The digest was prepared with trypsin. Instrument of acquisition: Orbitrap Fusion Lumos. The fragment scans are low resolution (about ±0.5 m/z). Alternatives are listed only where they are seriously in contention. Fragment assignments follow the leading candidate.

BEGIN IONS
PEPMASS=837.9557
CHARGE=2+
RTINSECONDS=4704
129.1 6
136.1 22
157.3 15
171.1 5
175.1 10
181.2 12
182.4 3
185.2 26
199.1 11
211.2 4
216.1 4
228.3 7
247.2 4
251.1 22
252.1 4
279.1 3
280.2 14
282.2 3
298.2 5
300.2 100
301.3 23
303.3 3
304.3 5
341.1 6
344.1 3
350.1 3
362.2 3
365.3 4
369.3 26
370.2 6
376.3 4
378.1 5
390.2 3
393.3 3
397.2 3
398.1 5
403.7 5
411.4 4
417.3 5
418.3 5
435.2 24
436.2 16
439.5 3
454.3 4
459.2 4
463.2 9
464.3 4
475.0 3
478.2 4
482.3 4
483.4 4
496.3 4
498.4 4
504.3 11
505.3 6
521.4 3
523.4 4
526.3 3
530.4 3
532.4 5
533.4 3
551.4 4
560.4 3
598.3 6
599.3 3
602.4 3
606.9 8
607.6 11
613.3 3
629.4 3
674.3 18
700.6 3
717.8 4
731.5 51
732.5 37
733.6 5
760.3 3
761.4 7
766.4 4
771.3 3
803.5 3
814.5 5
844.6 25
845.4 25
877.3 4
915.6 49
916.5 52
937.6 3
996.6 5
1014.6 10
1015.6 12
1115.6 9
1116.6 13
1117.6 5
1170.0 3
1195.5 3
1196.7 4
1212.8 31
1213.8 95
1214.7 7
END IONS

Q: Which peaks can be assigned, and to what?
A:
175.1  y1+
304.3  y2+
417.3  y3+
504.3  y4+
674.3  y6+
731.5  y7+
844.6  y8+
915.6  y9+
1014.6  y10+
1115.6  y11+
1212.8  y12+
185.2  b2+
300.2  b3+
463.2  b4+
560.4  b5+
996.6  y10-H2O+
282.2  b3-H2O+
435.2  a4+
532.4  a5+
803.5  a8+
157.3  a2+ or y1-H2O+
136.1  imm Y

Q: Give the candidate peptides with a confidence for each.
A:
1. LADYPTVAIGGISLER, 99%

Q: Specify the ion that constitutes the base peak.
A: The annotation at m/z 300.2 is b3+, which stands for the first 3 residues (LAD), charge 1+.